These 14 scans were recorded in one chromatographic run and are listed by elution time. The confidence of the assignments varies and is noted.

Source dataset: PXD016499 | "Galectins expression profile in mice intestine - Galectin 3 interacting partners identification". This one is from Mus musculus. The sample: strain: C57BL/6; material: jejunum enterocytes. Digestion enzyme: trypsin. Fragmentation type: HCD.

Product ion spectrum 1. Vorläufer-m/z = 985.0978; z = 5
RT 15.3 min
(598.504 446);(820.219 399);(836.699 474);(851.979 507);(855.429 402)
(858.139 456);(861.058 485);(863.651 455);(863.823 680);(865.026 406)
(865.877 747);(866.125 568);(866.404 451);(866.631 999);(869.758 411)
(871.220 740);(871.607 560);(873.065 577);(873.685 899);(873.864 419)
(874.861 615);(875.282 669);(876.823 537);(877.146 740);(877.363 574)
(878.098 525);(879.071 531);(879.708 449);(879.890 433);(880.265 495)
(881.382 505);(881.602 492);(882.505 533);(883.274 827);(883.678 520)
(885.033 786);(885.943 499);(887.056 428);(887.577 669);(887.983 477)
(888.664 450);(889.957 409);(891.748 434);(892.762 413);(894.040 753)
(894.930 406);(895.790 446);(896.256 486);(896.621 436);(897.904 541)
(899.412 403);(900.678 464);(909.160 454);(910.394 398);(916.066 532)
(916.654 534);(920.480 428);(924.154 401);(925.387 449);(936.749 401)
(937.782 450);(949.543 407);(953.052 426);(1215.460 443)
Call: not identified

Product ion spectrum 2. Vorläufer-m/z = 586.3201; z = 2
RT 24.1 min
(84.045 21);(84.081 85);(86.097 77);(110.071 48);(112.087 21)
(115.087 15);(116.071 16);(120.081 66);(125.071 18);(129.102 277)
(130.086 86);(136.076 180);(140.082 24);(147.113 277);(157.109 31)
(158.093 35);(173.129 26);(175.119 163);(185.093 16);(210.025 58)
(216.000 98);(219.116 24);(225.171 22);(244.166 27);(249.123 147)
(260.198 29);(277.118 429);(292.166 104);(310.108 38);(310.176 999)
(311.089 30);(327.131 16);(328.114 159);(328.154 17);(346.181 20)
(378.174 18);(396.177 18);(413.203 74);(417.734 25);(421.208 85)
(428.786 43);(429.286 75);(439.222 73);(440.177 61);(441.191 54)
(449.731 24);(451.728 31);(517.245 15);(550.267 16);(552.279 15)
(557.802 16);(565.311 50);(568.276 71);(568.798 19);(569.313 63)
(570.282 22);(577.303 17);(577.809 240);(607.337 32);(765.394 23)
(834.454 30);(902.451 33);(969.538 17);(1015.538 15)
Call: RIHAEGLGYR
Estimated probability: 99%
Modified residues: none | Chemical formula: C51H82N18O14 | Calculated monoisotopic mass: 1170.6258 Da | Precursor mass error: -0.1 ppm | Backbone bonds with an ion: 6 of 9 | Protein: Xylulose kinase (Xylb, Q3TNA1)
Matched peaks:
m/z 175.119: y1
m/z 565.311: y5
m/z 765.394: y7
m/z 902.451: y8
m/z 451.728: y8^2+
m/z 1015.538: y9
m/z 607.337: b5
m/z 834.454: b8
m/z 417.734: b8^2+
m/z 157.109: y1-18
m/z 158.093: y1-17
m/z 378.174: y3-17
m/z 577.809: precursor-17^2+
m/z 84.045: imm E-18
m/z 86.097: imm L/I
m/z 110.071: imm H
m/z 112.087: imm R-17
m/z 136.076: imm Y

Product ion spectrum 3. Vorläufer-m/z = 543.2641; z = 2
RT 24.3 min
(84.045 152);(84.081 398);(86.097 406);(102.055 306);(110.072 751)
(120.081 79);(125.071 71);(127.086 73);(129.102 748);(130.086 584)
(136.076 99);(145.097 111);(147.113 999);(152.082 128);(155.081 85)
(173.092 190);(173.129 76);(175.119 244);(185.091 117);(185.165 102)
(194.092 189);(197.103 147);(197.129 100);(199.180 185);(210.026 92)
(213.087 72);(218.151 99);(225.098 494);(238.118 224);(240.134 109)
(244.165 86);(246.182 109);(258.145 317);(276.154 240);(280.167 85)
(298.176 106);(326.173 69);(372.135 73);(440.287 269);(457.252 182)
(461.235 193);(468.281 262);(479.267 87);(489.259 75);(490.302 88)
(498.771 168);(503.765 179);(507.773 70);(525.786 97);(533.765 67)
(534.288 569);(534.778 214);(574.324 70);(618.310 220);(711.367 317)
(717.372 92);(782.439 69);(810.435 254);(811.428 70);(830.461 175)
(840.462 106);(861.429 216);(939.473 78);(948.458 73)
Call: HSPNC[+57.0215]PFVK
Estimated probability: 99%
Modified residues: carbamidomethylation on C5 | Chemical formula: C48H72N14O13S | Calculated monoisotopic mass: 1084.5124 Da | Precursor mass error: +1.1 ppm | Backbone bonds with an ion: 5 of 8 | Protein: Dual E2 ubiquitin-conjugating enzyme/E3 ubiquitin-protein ligase BIRC6 (Birc6, O88738)
Matched peaks:
m/z 147.113: y1
m/z 246.182: y2
m/z 490.302: y4
m/z 861.429: y7
m/z 948.458: y8
m/z 225.098: b2
m/z 129.102: y1-18
m/z 130.086: y1-17
m/z 197.103: a2
m/z 372.135: internal PNC[+57.0215]
m/z 84.081: imm K-17
m/z 110.072: imm H
m/z 120.081: imm F

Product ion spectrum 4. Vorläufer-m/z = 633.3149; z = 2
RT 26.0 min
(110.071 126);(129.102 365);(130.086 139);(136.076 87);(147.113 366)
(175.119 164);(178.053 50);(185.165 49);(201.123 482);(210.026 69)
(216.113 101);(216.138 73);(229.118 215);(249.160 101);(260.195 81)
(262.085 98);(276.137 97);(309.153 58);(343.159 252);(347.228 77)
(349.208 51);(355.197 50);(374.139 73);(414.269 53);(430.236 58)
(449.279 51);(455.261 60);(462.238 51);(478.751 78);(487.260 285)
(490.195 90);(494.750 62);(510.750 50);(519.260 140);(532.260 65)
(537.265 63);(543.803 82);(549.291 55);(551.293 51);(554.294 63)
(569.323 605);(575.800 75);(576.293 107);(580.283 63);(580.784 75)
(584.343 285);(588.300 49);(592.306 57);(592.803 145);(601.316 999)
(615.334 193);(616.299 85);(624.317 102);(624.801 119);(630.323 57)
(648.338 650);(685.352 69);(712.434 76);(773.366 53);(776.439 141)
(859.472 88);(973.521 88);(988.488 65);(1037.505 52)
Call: DLNM[+15.9949]KPGM[+15.9949]SLK
Estimated probability: 99%
Modified residues: oxidation on M4 and oxidation on M8 | Chemical formula: C52H92N14O18S2 | Calculated monoisotopic mass: 1264.6155 Da | Precursor mass error: -0.2 ppm | Backbone bonds with an ion: 9 of 10 | Protein: Galectin-2 (Lgals2, Q9CQW5)
Matched peaks:
m/z 147.113: y1
m/z 260.195: y2
m/z 347.228: y3
m/z 551.293: y5
m/z 648.338: y6
m/z 776.439: y7
m/z 462.238: y8^2+
m/z 1037.505: y9
m/z 519.260: y9^2+
m/z 575.800: y10^2+
m/z 229.118: b2
m/z 343.159: b3
m/z 490.195: b4
m/z 129.102: y1-18
m/z 130.086: y1-17
m/z 584.343: y6-64
m/z 630.323: y6-18
m/z 712.434: y7-64
m/z 859.472: y8-64
m/z 430.236: y8-64^2+
m/z 487.260: y9-64^2+
m/z 510.750: y9-17^2+
m/z 543.803: y10-64^2+
m/z 554.294: b5-64
m/z 201.123: a2
m/z 601.316: precursor-64^2+
m/z 624.317: precursor-18^2+
m/z 624.801: precursor-17^2+

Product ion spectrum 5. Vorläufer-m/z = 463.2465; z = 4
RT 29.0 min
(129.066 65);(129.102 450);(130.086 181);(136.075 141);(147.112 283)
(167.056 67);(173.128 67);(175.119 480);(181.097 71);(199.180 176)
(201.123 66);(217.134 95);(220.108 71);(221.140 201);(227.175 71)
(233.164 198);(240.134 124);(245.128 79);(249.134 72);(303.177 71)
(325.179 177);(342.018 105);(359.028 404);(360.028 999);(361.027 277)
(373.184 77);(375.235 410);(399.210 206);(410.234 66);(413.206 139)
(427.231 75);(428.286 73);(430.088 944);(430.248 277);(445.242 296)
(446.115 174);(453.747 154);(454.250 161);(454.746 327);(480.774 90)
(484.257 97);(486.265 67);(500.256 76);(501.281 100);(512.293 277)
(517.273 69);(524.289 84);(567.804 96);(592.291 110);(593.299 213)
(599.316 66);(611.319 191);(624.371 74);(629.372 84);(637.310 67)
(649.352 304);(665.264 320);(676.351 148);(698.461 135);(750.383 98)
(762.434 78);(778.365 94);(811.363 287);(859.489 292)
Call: QKPFQSSSTPLHLSHR
Estimated probability: 99%
Modified residues: none | Chemical formula: C81H128N26O24 | Calculated monoisotopic mass: 1848.9595 Da | Precursor mass error: -1.4 ppm | Backbone bonds with an ion: 11 of 15 | Protein: WD repeat and HMG-box DNA-binding protein 1 (Wdhd1, P59328)
Matched peaks:
m/z 175.119: y1
m/z 399.210: y3
m/z 512.293: y4
m/z 649.352: y5
m/z 325.179: y5^2+
m/z 762.434: y6
m/z 859.489: y7
m/z 430.248: y7^2+
m/z 480.774: y8^2+
m/z 524.289: y9^2+
m/z 567.804: y10^2+
m/z 611.319: y11^2+
m/z 501.281: b4
m/z 240.134: b2-17
m/z 484.257: b4-17
m/z 373.184: internal PFQ

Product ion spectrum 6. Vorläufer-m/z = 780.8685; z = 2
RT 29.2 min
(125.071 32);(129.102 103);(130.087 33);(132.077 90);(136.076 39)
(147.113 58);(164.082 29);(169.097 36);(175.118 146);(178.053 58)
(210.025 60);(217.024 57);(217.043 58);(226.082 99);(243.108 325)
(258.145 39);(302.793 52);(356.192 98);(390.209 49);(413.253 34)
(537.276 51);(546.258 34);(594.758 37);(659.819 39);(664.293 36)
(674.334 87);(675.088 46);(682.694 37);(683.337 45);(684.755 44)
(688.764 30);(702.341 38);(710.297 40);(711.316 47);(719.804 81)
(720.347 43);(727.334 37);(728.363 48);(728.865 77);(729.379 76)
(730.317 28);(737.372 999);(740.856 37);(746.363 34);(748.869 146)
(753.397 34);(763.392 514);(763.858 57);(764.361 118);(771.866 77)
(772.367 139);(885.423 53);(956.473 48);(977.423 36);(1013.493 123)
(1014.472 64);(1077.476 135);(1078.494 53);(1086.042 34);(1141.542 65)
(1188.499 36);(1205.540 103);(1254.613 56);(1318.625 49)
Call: NQLQGAM[+15.9949]QHFSQR
Estimated probability: 99%
Modified residues: oxidation on M7 | Chemical formula: C64H101N23O21S | Calculated monoisotopic mass: 1559.7263 Da | Precursor mass error: -2.5 ppm | Backbone bonds with an ion: 7 of 12 | Protein: NEDD4-like E3 ubiquitin-protein ligase WWP2 (Wwp2, Q9DBH0)
Matched peaks:
m/z 175.118: y1
m/z 390.209: y3
m/z 537.276: y4
m/z 674.334: y5
m/z 1077.476: y9
m/z 1205.540: y10
m/z 1318.625: y11
m/z 659.819: y11^2+
m/z 243.108: b2
m/z 356.192: b3
m/z 956.473: y8-64
m/z 1013.493: y9-64
m/z 1141.542: y10-64
m/z 594.758: y10-17^2+
m/z 226.082: b2-17
m/z 748.869: precursor-64^2+
m/z 771.866: precursor-18^2+
m/z 772.367: precursor-18^2+ M+1

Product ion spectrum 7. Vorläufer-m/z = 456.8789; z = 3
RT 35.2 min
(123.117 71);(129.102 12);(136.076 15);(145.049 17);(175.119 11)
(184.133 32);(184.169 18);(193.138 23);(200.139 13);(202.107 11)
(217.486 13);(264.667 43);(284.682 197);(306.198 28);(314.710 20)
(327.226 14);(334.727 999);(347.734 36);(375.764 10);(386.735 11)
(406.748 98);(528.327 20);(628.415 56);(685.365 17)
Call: not identified

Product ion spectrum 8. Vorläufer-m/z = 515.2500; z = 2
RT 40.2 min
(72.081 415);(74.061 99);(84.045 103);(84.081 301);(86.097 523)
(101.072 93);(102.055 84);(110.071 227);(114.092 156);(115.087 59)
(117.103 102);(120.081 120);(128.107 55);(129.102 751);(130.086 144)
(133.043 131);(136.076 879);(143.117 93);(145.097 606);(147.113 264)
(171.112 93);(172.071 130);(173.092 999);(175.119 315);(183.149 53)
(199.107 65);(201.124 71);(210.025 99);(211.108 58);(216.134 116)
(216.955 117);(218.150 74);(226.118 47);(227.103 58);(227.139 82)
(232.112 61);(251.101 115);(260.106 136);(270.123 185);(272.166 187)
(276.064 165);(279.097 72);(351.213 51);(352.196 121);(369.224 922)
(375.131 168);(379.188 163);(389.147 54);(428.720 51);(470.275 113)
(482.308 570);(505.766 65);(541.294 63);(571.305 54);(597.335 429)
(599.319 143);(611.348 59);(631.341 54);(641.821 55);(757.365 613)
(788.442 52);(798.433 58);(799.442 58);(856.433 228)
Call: no reliable match
Several fragments fit a peptide of similar m/z: TAVC[+57.0215]DIPPR (2+), giving b2 173.092, y1 175.119, y3 369.224, y4 482.308, y5 597.335, y6 757.365, y7 856.433

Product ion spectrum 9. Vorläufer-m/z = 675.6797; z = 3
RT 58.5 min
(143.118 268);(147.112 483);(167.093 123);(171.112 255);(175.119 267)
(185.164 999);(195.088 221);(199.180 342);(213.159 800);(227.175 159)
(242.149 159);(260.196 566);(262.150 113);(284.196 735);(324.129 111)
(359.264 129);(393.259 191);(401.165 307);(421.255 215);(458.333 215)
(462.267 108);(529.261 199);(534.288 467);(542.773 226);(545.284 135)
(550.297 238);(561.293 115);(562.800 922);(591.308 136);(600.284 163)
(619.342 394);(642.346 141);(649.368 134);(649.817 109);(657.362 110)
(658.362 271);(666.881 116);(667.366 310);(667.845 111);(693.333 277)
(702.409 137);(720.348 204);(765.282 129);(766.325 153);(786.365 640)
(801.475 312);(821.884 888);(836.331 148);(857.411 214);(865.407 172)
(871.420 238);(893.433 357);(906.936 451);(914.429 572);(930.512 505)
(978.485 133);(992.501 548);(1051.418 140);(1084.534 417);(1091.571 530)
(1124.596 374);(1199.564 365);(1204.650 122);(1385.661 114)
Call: LVAVAGESVDGLGHEETVSR
Estimated probability: 99%
Modified residues: none | Chemical formula: C85H141N25O32 | Calculated monoisotopic mass: 2024.0174 Da | Precursor mass error: -0.1 ppm | Backbone bonds with an ion: 15 of 19 | Protein: Na(+)/H(+) exchange regulatory cofactor NHE-RF4 (Nherf4, Q99MJ6)
Matched peaks:
m/z 175.119: y1
m/z 262.150: y2
m/z 462.267: y4
m/z 591.308: y5
m/z 720.348: y6
m/z 857.411: y7
m/z 914.429: y8
m/z 1084.534: y10
m/z 542.773: y10^2+
m/z 1199.564: y11
m/z 600.284: y11^2+
m/z 649.817: y12^2+
m/z 1385.661: y13
m/z 693.333: y13^2+
m/z 786.365: y15^2+
m/z 821.884: y16^2+
m/z 871.420: y17^2+
m/z 906.936: y18^2+
m/z 213.159: b2
m/z 284.196: b3
m/z 185.164: a2
m/z 143.118: internal VA-28
m/z 167.093: internal GH-28
m/z 171.112: internal VA
m/z 195.088: internal GH
m/z 242.149: internal AVA
m/z 324.129: internal GHE

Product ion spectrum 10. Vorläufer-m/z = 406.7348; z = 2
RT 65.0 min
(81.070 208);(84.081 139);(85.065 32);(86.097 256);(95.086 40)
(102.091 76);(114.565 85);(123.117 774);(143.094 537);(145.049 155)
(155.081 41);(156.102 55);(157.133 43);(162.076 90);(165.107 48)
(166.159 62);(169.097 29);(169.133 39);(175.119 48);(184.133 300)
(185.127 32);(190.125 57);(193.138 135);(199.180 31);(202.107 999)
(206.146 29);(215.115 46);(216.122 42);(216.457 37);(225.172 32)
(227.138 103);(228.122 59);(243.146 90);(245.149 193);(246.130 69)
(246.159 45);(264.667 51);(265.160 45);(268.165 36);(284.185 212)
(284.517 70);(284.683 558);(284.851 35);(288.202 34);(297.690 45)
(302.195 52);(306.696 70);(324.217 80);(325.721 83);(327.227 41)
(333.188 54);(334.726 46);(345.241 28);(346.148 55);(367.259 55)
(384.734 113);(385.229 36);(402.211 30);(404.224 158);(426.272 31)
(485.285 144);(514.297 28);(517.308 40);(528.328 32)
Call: [-17.0265]-QALIASAR
Estimated probability: 90%
Modified residues: cyclisation to pyroglutamate on the N-terminus | Chemical formula: C35H61N11O11 | Calculated monoisotopic mass: 811.4552 Da | Precursor mass error: -0.2 ppm | Backbone bonds with an ion: 4 of 7
Matched peaks:
m/z 175.119: y1
m/z 333.188: y3
m/z 404.224: y4
m/z 517.308: y5
m/z 306.696: y6-18^2+
m/z 155.081: a2
m/z 268.165: a3
m/z 86.097: imm L/I

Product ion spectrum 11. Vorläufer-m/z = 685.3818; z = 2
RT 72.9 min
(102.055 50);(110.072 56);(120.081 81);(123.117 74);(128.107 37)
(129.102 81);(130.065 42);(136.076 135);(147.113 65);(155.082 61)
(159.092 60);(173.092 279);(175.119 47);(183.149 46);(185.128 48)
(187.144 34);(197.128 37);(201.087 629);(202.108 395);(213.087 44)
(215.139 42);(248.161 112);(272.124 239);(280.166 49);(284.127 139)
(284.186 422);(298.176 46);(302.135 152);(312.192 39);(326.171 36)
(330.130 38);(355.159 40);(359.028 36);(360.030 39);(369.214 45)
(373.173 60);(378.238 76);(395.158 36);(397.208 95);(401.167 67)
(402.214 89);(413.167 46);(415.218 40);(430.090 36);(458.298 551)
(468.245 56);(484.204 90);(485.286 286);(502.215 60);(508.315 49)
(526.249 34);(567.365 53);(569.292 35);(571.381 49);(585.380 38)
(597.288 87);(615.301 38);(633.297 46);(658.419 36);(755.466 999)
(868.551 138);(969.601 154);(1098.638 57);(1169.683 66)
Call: AEAETLPSLPITK
Estimated probability: 99%
Modified residues: none | Chemical formula: C61H104N14O21 | Calculated monoisotopic mass: 1368.7500 Da | Precursor mass error: -0.7 ppm | Backbone bonds with an ion: 10 of 12 | Protein: Bifunctional 3'-phosphoadenosine 5'-phosphosulfate synthase 2 (Papss2, O88428)
Matched peaks:
m/z 147.113: y1
m/z 248.161: y2
m/z 458.298: y4
m/z 571.381: y5
m/z 658.419: y6
m/z 755.466: y7
m/z 378.238: y7^2+
m/z 868.551: y8
m/z 969.601: y9
m/z 1098.638: y10
m/z 1169.683: y11
m/z 201.087: b2
m/z 272.124: b3
m/z 401.167: b4
m/z 502.215: b5
m/z 615.301: b6
m/z 129.102: y1-18
m/z 484.204: b5-18
m/z 597.288: b6-18
m/z 173.092: a2
m/z 373.173: a4
m/z 187.144: internal TL-28
m/z 197.128: internal TL-18
m/z 215.139: internal TL
m/z 280.166: internal LPS-18
m/z 284.127: internal AET-18
m/z 298.176: internal LPS
m/z 302.135: internal AET
m/z 312.192: internal TLP
m/z 330.130: internal EAE
m/z 415.218: internal AETL
m/z 508.315: internal PSLPI
m/z 102.055: imm E

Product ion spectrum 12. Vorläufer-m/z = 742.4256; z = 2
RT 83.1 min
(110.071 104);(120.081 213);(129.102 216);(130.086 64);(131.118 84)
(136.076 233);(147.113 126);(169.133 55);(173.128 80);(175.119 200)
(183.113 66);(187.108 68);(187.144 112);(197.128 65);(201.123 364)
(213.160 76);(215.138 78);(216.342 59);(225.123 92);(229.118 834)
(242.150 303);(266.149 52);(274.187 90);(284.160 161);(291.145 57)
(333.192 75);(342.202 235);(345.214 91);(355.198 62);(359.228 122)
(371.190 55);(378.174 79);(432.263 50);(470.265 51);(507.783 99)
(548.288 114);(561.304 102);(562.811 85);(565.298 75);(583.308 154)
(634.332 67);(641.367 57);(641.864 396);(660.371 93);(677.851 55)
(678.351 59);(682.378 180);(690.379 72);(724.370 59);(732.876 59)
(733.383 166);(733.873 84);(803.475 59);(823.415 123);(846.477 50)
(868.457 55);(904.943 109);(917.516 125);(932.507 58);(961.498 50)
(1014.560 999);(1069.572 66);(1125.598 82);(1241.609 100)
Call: not identified

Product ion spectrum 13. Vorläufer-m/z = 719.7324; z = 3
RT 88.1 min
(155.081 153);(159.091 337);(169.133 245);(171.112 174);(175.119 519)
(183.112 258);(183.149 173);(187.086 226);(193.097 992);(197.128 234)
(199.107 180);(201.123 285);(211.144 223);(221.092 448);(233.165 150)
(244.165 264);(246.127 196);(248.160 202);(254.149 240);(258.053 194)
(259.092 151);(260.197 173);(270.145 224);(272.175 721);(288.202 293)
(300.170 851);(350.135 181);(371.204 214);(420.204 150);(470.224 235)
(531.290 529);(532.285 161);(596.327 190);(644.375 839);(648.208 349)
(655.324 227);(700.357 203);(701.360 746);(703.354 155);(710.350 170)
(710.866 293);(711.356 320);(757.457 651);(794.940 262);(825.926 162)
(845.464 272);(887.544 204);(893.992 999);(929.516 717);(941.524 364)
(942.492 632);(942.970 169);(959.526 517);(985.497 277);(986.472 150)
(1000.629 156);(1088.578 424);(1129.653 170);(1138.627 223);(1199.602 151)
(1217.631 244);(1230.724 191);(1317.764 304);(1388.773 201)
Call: IWAPTAEASTELTGLKEVIK
Estimated probability: 99%
Modified residues: none | Chemical formula: C98H161N23O31 | Calculated monoisotopic mass: 2156.1729 Da | Precursor mass error: +1.2 ppm | Backbone bonds with an ion: 10 of 19 | Protein: DDB1- and CUL4-associated factor 8 (Dcaf8, Q8N7N5)
Matched peaks:
m/z 260.197: y2
m/z 887.544: y8
m/z 1000.629: y9
m/z 1230.724: y11
m/z 1317.764: y12
m/z 1388.773: y13
m/z 794.940: y15^2+
m/z 845.464: y16^2+
m/z 893.992: y17^2+
m/z 596.327: y17^3+
m/z 929.516: y18^2+
m/z 300.170: b2
m/z 371.204: b3
m/z 272.175: a2
m/z 270.145: internal APT
m/z 470.224: internal PTAEA
m/z 159.091: imm W

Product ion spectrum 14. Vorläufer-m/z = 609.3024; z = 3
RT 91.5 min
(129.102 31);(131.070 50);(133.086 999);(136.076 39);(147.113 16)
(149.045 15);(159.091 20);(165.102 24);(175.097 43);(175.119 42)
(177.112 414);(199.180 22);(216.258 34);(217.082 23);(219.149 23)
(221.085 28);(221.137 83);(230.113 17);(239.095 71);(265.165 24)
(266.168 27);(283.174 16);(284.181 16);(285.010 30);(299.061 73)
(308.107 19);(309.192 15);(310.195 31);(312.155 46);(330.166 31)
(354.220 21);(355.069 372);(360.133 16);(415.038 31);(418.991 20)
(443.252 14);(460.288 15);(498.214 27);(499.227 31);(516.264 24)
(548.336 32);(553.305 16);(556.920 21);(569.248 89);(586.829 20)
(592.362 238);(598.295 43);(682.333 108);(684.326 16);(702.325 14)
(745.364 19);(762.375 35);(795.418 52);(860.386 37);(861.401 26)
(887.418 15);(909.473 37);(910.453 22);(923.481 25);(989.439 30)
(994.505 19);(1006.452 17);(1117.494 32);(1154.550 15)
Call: DTLITQC[+57.0215]AQILAC[+57.0215]YR
Estimated probability: 90%
Modified residues: carbamidomethylation on C7 and carbamidomethylation on C13 | Chemical formula: C77H128N22O25S2 | Calculated monoisotopic mass: 1824.8862 Da | Precursor mass error: -0.5 ppm | Backbone bonds with an ion: 11 of 14 | Protein: SEC24 homolog C, COPII coat complex component (Sec24c, G3X972)
Matched peaks:
m/z 175.119: y1
m/z 498.214: y3
m/z 569.248: y4
m/z 682.333: y5
m/z 795.418: y6
m/z 923.481: y7
m/z 994.505: y8
m/z 1154.550: y9
m/z 217.082: b2
m/z 330.166: b3
m/z 443.252: b4
m/z 312.155: b3-18
m/z 136.076: imm Y